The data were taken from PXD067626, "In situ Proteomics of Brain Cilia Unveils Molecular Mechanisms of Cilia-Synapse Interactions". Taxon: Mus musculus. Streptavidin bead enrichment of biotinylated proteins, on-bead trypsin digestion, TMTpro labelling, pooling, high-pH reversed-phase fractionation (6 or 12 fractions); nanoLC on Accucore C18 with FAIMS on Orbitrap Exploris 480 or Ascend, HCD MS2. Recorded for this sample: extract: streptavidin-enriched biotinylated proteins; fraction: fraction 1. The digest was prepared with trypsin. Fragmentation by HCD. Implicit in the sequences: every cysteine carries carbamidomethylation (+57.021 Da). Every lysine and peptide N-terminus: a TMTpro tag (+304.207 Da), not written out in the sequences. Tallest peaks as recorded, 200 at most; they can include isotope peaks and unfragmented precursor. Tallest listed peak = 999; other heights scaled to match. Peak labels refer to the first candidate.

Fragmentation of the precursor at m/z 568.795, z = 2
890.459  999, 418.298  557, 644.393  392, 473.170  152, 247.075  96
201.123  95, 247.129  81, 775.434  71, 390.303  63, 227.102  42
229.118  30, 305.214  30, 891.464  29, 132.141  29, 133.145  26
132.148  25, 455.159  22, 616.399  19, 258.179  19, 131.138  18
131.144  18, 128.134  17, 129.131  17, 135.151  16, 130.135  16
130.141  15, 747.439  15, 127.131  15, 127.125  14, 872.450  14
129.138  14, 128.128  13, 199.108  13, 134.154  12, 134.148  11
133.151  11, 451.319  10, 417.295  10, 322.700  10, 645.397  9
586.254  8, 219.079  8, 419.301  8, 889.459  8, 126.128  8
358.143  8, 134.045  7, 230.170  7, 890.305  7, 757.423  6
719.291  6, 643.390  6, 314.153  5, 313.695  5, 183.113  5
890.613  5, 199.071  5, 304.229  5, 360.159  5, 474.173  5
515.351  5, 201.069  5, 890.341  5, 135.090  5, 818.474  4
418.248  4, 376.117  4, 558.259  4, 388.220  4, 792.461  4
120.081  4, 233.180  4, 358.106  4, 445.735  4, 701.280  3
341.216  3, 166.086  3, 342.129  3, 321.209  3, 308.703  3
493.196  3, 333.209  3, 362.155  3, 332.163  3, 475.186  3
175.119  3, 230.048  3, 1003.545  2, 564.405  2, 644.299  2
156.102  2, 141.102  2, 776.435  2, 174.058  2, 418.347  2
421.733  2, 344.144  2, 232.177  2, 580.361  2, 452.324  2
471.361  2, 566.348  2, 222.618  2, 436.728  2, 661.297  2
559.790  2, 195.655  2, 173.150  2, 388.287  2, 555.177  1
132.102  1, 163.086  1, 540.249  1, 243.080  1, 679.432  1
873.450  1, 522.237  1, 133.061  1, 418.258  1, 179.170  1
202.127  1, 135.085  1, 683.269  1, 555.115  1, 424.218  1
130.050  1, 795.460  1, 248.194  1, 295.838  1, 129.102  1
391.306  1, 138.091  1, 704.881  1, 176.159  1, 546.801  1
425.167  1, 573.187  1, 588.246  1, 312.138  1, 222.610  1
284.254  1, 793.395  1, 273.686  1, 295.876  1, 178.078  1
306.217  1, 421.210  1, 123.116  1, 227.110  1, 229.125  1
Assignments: 126.128: tag reporter; 127.125: tag reporter; 127.131: tag reporter; 128.128: tag reporter; 128.134: tag reporter; 129.131: tag reporter; 129.138: tag reporter; 130.135: tag reporter; 130.141: tag reporter; 131.138: tag reporter; 131.144: tag reporter; 132.141: tag reporter; 132.148: tag reporter; 133.145: tag reporter; 133.151: tag reporter; 134.148: tag reporter; 134.154: tag reporter; 135.151: tag reporter; 199.108: PE-CO internal; 219.079: MD-CO internal; 227.102: PE internal; 229.118: y2-H2O; 247.075: MD internal; 247.129: y2; 305.214: intact tag; 306.217: intact tag iso1; 344.144: y3-H2O; 358.106: EMD-H2O internal; 358.143: PEM internal; 360.159: MDI internal; 362.155: y3; 376.117: EMD internal; 390.303: a1; 391.306: a1 iso1; 418.298: b1; 419.301: b1 iso1; 473.170: PEMD internal; 474.173: PEMD internal iso1; 475.186: y4-H2O; 493.196: y4; 515.351: b2; 559.790: p-H2O 2+; 586.254: PEMDI internal; 616.399: a3; 644.393: b3; 645.397: b3 iso1; 701.280: y6-H2O; 719.291: y6; 747.439: a4; 757.423: b4-H2O; 775.434: b4; 776.435: b4 iso1; 872.450: b5-H2O; 873.450: b5-H2O iso1; 890.459: b5; 891.464: b5 iso1; 1003.545: b6
Likeliest peptide: LPEMDID
ID confidence: strong
Mods: only the fixed ones
Chemical formula: C43[13C]7H82N8[15N]2O17S
Calculated mass: 1135.5756 Da
Bond coverage: 6 of 6
Neutral mass: 1135.575 Da
Residues the ladder does not order: none